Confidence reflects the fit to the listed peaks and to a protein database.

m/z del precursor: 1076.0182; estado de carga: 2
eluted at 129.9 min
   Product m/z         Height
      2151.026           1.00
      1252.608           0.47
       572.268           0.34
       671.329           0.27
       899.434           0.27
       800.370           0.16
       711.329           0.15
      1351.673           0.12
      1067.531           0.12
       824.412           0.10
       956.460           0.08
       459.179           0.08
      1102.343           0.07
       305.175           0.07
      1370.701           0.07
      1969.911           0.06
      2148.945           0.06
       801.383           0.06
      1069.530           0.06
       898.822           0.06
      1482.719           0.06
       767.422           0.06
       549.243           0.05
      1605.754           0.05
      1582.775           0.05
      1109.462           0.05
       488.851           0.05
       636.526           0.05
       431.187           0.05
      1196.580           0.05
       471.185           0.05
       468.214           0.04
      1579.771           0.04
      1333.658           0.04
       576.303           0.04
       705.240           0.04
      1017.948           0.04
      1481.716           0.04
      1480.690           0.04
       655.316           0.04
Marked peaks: 2151.03 (precursor), 1252.61 (y11), 572.27 (b5), 671.33 (b6), 899.43 (b8), 800.37 (b7), 711.33 (y6), 1351.67 (y12), 1067.53 (precursor-17^2+), 824.41 (y7), 956.46 (b9), 459.18 (b4), 305.18 (y3), 431.19 (a4), 1579.77 (y14), 1333.66 (y12-18), 1480.69 (y13)
Potential peptides:
#1 NSEQIVEVGEELINEYASK 0.90
Modified residues: none; Molecular formula: C92H147N23O36; Intensity explained: 74%; From protein: ER membrane protein complex subunit 2 (EMC2, Q15006); Location: 29-47; Taxon: Homo sapiens; Precursor neutral mass: 2150.022 Da

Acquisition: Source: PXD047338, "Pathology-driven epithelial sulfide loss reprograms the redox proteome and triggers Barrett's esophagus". Species sampled: Homo sapiens. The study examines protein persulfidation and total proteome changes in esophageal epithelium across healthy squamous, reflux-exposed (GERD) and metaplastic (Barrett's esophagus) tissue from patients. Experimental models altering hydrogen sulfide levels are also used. Sample conditions: material: esophageal biopsy. Digestion protease: trypsin. The spectra were recorded on timsTOF Pro 2.